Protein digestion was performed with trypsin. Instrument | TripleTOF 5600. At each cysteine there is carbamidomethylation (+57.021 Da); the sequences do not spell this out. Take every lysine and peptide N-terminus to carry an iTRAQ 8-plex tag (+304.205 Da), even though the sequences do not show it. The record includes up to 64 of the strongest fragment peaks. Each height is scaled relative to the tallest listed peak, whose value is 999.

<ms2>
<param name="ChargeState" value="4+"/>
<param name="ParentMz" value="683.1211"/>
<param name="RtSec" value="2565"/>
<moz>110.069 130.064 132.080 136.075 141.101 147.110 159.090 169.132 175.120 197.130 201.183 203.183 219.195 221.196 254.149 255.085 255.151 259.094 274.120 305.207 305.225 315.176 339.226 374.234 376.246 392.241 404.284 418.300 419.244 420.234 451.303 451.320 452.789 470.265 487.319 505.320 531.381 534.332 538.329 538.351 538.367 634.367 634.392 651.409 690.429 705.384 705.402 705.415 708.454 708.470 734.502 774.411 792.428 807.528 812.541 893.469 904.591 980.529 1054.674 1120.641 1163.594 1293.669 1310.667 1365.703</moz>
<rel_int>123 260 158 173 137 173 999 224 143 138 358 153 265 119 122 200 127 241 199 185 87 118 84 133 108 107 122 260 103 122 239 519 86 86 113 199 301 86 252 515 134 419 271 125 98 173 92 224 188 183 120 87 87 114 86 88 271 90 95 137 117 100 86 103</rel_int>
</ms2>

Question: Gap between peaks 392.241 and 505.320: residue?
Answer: A gap of 113.079 fits leucine or isoleucine (L/I), residue mass 113.084.

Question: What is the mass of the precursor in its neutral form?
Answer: The value is 2728.455 Da, the product of (m/z − 1.00728) and 4.

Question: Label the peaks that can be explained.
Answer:
- 451.320: y1
- 538.351: y2
- 708.454: y4
- 807.528: y5
- 904.591: y6
- 452.789: y6^2
- 1120.641: y8
- 392.241: b1
- 505.320: b2
- 634.367: b3
- 705.402: b4
- 792.428: b5
- 980.529: b7
- 1310.667: b10
- 487.319: b2-H2O
- 254.149: int(PVG)
- 159.090: immonium W

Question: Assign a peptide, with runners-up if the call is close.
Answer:
  SLEASTSGWSWISEPVGISK (0.99)

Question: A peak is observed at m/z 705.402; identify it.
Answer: m/z 705.402: b4, the first 4 residues (SLEA), charge 1+.

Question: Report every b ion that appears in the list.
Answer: b1, b2, b3, b4, b5, b7 and b10.

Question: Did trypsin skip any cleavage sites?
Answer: Count: 0.